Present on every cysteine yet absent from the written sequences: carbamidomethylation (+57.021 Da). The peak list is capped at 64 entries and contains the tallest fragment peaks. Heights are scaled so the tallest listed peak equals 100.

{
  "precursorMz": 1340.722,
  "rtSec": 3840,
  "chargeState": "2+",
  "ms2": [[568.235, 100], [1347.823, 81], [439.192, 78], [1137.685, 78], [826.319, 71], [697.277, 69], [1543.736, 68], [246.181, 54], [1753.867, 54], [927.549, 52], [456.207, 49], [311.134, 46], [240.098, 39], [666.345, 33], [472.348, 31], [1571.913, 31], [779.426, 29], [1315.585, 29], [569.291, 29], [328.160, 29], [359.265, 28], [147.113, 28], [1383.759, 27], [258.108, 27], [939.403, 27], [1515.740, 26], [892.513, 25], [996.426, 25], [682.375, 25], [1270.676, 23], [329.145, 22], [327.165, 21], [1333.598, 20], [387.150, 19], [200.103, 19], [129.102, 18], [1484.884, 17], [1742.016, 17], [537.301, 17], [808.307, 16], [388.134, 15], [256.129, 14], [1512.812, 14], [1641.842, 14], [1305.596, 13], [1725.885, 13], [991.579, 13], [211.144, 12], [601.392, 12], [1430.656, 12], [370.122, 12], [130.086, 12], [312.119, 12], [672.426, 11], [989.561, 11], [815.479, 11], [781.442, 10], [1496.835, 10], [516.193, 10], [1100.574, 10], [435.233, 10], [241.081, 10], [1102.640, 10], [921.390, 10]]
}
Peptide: [-17.0265]-QQAQEEELGISHPIPLPSAAELLVK (prob. 0.99)
Modifications: cyclisation to pyroglutamate on the N-terminus
Elemental formula: C120H194N30O39
Source protein: Doublesex- and mab-3-related transcription factor 1 (DMRT1, Q9Y5R6)
Residues: 124-148
Organism: Homo sapiens
Labelled peaks: 129.102 [y1-18], 130.086 [y1-17], 147.113 [y1], 200.103 [internal QA], 211.144 [internal PI], 240.098 [b2], 246.181 [y2], 256.129 [internal PSA], 258.108 [internal QE], 311.134 [b3], 327.165 [internal PSAA], 328.160 [internal QAQ], 329.145 [internal AQE], 359.265 [y3], 370.122 [internal EEE-18], 387.150 [internal QEE], 388.134 [internal EEE], 435.233 [internal ISHP], 439.192 [b4], 456.207 [internal PSAAE], 472.348 [y4], 516.193 [internal QEEE], 537.301 [internal PLPSAA], 568.235 [b5], 569.291 [internal PSAAEL], 601.392 [y5], 672.426 [y6], 697.277 [b6], 808.307 [b7-18], 826.319 [b7], 921.390 [b8-18], 927.549 [y9], 939.403 [b8], 996.426 [b9], 1137.685 [y11], 1305.596 [a12], 1315.585 [b12-18], 1333.598 [b12], 1347.823 [y13], 1430.656 [b13], 1484.884 [y14], 1515.740 [a14], 1543.736 [b14], 1571.913 [y15], 1725.885 [a16], 1742.016 [y17], 1753.867 [b16]

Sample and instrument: The sample was taken from Homo sapiens. Cleaved with trypsin. How were the ions fragmented? By HCD.